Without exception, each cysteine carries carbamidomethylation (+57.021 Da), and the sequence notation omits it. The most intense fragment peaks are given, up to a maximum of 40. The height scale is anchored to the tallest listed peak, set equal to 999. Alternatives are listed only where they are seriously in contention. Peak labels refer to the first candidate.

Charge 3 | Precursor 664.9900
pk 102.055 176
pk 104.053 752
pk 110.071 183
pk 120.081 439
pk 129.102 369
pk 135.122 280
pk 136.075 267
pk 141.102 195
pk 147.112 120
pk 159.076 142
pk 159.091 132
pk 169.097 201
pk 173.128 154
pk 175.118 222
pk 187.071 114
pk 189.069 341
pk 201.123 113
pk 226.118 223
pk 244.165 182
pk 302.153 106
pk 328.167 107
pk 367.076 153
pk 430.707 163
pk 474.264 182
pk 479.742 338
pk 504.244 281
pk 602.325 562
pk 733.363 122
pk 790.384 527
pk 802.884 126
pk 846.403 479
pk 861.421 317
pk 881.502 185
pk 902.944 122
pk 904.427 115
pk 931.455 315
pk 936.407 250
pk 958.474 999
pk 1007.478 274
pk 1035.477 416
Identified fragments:
mz,ion
175.118,y1+ +R
474.264,y4+ +GLE
602.325,y6+ +GA
733.363,y7+ +M
790.384,y8+ +G
861.421,y9+ +A
958.474,y10+ +P
479.742,y10++
802.884,y15++
846.403,y16++ +S
902.944,y17++ +L
931.455,y18++ +G
189.069,b2+ +MG
302.153,b3+ +L
936.407,b8+
1035.477,b9+ +V
1007.478,a9+
141.102,internal PA-CO
169.097,internal PA
173.128,internal LS-CO
201.123,internal LS
226.118,internal PAG
328.167,internal MVP
102.055,imm. E
104.053,imm. M
Peptide: MGLSMERMVPAGMGAGLER
Reliability: highly likely, 90%
Lower-ranked matches: none found
Theoretical neutral mass: 1991.9413 Da; Error: +3.4 ppm; Backbone bonds with an ion: 12 of 18

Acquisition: Sample from Homo sapiens. Proteins were proteolysed with trypsin. Spectra were acquired by HCD fragmentation.